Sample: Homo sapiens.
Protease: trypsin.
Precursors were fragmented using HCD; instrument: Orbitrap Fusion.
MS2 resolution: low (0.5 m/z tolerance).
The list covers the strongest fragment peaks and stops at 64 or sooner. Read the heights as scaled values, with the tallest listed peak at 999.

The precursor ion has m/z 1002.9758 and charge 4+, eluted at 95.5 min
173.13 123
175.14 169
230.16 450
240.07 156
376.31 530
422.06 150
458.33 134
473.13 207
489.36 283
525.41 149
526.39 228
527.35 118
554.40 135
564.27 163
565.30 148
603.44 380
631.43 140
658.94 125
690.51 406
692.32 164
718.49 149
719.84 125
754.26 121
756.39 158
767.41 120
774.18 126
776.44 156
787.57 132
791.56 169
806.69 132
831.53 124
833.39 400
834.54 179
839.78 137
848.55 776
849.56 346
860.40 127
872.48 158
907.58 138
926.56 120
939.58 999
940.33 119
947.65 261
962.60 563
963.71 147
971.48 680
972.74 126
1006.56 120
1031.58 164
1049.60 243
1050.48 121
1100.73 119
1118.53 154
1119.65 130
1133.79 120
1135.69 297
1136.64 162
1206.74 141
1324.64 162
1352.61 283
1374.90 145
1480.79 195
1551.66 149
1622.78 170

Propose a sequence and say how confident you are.
[TMT6plex]-ENGTSDESSSEQAAFNC[Carbamidomethyl]FAQASSPAASTVGTSNLK[TMT6plex] - 99%

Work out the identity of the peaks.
[(376.31, "y1"), (489.36, "y2"), (603.44, "y3"), (631.43, "b4"), (690.51, "y4"), (718.49, "b5"), (791.56, "y5"), (831.53, "y6-NH3"), (833.39, "b6"), (834.54, "b6 isotope"), (848.55, "y6"), (849.56, "y6 isotope"), (947.65, "y7"), (962.60, "b7"), (963.71, "b7 isotope"), (1031.58, "b8-H2O or y8-NH3"), (1049.60, "b8"), (1050.48, "b8 isotope"), (1118.53, "b9-H2O"), (1119.65, "b9-H2O isotope"), (1135.69, "y9"), (1136.64, "y9 isotope"), (1206.74, "y10"), (1324.64, "a11"), (1352.61, "b11"), (1374.90, "y12"), (1480.79, "y27 2+ or b12"), (1551.66, "b13"), (1622.78, "b14")]

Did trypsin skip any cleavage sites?
It has none.